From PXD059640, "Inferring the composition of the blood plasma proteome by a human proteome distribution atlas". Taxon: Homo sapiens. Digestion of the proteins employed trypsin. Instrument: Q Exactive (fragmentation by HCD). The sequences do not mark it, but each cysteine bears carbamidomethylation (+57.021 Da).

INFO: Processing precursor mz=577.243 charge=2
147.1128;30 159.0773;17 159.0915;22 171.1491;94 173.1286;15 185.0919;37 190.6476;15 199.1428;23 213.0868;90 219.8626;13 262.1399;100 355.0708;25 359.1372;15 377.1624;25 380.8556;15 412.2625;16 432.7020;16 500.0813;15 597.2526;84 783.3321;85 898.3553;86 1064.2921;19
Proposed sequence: ASPDWGYDDK, very high, 99%
Chemical formula: C51H68N12O19
Theoretical neutral mass: 1152.4724 Da
Share of listed intensity explained: 69%
Cleavages seen: 7 of 9
Protein match: Carbonic anhydrase 1 (CA1, P00915)
Position in protein: 2-11
Neutral mass: 1152.471 Da
Stretches of unproven order: A1-S2, G6-Y7
Marked peaks:
- 147.1128: y1
- 262.1399: y2
- 377.1624: y3
- 597.2526: y5
- 783.3321: y6
- 898.3553: y7
- 159.0773: b2
- 185.0919: internal SP
- 213.0868: internal PD
- 359.1372: internal DWG
- 159.0915: Imm-W